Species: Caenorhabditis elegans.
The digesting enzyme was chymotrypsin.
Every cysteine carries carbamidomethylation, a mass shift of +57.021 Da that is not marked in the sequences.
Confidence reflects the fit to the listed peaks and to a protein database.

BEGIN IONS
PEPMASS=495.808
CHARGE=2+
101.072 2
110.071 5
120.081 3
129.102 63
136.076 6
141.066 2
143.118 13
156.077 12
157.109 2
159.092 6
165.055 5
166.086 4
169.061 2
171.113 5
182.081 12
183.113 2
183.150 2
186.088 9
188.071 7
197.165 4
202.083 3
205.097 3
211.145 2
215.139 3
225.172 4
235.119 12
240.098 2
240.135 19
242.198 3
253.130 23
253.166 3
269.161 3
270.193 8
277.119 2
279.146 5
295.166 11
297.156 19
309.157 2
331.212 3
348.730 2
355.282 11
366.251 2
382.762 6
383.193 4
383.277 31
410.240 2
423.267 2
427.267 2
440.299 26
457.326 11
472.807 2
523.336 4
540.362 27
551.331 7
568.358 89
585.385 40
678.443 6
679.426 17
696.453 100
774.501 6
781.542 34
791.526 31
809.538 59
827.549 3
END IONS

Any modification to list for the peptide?
No modifications to list.

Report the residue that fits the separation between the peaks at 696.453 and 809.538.
The gap amounts to 113.085; the matching residue is leucine or isoleucine (L/I) at residue mass 113.084.

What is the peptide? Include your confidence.
RLIGQKIY
Match probability: 0.99

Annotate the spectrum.
101.072 -> Imm-Q, 136.076 -> Imm-Y, 143.118 -> int IG-CO, 171.113 -> int IG, 182.081 -> y1, 186.088 -> int GQ, 242.198 -> a2, 253.166 -> b2-NH3, 270.193 -> b2, 295.166 -> y2, 348.730 -> b6^2+, 355.282 -> a3, 366.251 -> b3-NH3, 383.277 -> b3, 427.267 -> int IGQK, 440.299 -> b4, 540.362 -> a5, 551.331 -> b5-NH3, 568.358 -> b5, 678.443 -> b6-H2O, 679.426 -> b6-NH3, 696.453 -> b6, 781.542 -> a7, 791.526 -> b7-H2O, 809.538 -> b7

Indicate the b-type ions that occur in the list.
b2, b3, b4, b5, b6 and b7.

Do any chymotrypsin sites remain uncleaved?
The sequence shows 1: after L2.

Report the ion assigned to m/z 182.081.
Ion: y1. m/z: 182.081. Corresponds to the last residue (Y), charge 1+.

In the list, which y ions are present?
y1 and y2.